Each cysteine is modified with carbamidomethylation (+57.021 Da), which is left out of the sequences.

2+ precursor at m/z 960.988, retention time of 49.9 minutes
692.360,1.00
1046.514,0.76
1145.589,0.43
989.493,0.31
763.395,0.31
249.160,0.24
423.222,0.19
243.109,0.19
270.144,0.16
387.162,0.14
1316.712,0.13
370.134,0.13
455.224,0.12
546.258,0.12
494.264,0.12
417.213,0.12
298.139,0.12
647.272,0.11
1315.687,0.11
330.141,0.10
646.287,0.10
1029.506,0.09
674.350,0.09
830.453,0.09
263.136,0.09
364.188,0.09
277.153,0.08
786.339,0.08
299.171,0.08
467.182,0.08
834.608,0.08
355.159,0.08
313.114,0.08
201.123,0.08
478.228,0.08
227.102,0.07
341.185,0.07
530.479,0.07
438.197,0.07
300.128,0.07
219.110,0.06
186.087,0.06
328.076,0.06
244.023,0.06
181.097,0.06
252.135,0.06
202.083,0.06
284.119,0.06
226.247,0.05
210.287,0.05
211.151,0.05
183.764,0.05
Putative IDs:
1. YLSNQGIVGPEAPTAFEK [0.99]
Elemental formula: C87H133N21O28
Calculated monoisotopic mass: 1919.9629 Da
Share of listed intensity explained: 76%
Observed mass: 1919.961 Da
Residues whose order the peaks leave open: Y1-L2, G6-I7, P10-E11, P13-T14, F16-K18
Labelled peaks:
692.360  y6
1046.514  y10
1145.589  y11
989.493  y9
763.395  y7
249.160  a2
423.222  y3
243.109  int. NQ
270.144  int. APT
387.162  int. SNQG
546.258  int. PTAFE
494.264  y4
417.213  int. PTAF
298.139  int. PEA
1315.687  y13
330.141  int. SNQ
646.287  b6-NH3
674.350  y6-H2O
364.188  b3
277.153  b2
299.171  int. QGI
355.159  int. GPEA
201.123  int. LS
478.228  b4
227.102  int. PE
300.128  int. NQG
219.110  int. AF
186.087  int. QG
252.135  int. APT-H2O
202.083  int. SN

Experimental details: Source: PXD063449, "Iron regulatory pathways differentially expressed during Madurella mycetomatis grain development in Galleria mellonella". Organism: Madurella mycetomatis. Madurella mycetomatis grain formation was studied in a Galleria mellonella larval infection model by transcriptomics. Recorded for this sample: strain: MM55; material: mycelia; treatment: iron limitation; time: 7 days; medium: iron-deplete yeast nitrogen base with glucose and glutamine, pH 6.5; extract: SDS lysate, FASP tryptic digest. Enzyme used for proteolysis: trypsin. Precursors were fragmented using HCD; instrument: Q Exactive.